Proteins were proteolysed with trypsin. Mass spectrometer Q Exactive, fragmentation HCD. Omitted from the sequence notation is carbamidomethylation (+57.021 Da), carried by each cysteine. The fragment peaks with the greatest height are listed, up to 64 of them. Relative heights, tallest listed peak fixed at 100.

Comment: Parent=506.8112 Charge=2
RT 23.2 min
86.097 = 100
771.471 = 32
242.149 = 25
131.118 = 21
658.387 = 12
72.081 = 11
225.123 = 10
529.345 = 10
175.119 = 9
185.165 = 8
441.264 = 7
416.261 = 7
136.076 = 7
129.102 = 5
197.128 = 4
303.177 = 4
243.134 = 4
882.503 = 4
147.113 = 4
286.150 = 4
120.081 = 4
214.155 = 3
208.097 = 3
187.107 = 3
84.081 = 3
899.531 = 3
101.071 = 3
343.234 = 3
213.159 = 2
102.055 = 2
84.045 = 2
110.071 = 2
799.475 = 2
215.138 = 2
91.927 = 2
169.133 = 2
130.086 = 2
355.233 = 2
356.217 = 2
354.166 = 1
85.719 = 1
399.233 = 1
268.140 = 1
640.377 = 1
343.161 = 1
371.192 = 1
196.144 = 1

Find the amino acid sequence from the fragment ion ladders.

Converting the precursor at m/z 506.8112 (2+) to neutral mass gives 1011.608 Da.

y series (read from the C-terminus; start 19.018, water plus a proton):
y1 175.119: +156.101 = R
y2 303.177: +128.058 = Q
y3 416.261: +113.084 = L/I
y4 529.345: +113.084 = L/I
y5 658.387: +129.042 = E
y6 771.471: +113.084 = L/I
y7 899.531: +128.060 = Q
Last y -> MH+ (whole peptide): 113.08 = L/I

The b series is read from the N-terminus and starts from a proton (1.007):
b2 242.149: +241.142 = tentatively L/I + Q, order unknown
b3 355.233: +113.084 = L/I

The peptide IQLEIIQR is the match, with a theoretical mass of 1011.608 Da. The steps do not tell L from I, so the letters chosen there are not shown by the ladders.

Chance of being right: 99%
Ion assignments: imm E-H2O (84.045); imm L/I (86.097); imm Q (101.071); imm E (102.055); y1 (175.119); a2 (214.155); int LE-CO (215.138); b2-NH3 (225.123); b2 (242.149); int LE (243.134); y2-NH3 (286.150); y2 (303.177); b3 (355.233); int LEI (356.217); int QLE (371.192); y3-NH3 (399.233); y3 (416.261); y7-H2O++ (441.264); y4 (529.345); y5-H2O (640.377); y5 (658.387); y6 (771.471); y7-NH3 (882.503); y7 (899.531)